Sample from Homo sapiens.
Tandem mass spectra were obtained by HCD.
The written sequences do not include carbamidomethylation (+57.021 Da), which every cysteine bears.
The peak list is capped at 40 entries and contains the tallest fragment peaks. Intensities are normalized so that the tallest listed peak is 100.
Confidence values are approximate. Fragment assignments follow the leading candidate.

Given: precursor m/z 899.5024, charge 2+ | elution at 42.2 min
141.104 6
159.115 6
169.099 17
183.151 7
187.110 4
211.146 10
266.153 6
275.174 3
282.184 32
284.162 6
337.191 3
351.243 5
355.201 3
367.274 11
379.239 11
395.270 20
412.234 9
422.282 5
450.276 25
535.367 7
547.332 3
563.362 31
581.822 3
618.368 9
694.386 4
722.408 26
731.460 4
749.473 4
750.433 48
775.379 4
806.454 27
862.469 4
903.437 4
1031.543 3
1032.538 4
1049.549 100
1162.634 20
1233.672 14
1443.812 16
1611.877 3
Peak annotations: y2 +QK = 275.17; y3 +H = 412.23; y6 +PQL = 750.43; y9 +PSD = 1049.55; y10 +L = 1162.63; y10^2+ = 581.82; y11 +A = 1233.67; y13 +PL = 1443.81; y13^2+ = 722.41; y15^2+ +PA = 806.45; b2 +SV = 187.11; b3 +P = 284.16; b4 +A = 355.20; y9-H2O = 1031.54; b2-H2O = 169.10; b3-H2O = 266.15; b4-H2O = 337.19; b6-H2O = 547.33; b7-H2O = 618.37; b8-H2O = 731.46; a2 = 159.12; int. PL-CO = 183.15; int. PL = 211.15; int. APL = 282.18; int. PAPL = 379.24; int. PLAL = 395.27; int. PAPLA = 450.28; int. PAPLAL = 563.36; y9-H2O isotope = 1032.54
Sequences that fit:
1. SVPAPLALPSDPQLHQK	99%
PTMs: none
Formula: C81H132N22O24
Theoretical neutral mass: 1796.9785 Da
Precursor mass error: +6.5 ppm
Intensity explained: 89%
Backbone bonds with an ion: 9 of 16
Protein: Autoimmune regulator (AIRE, O43918)
Location: 278-294
Protein's organism: Homo sapiens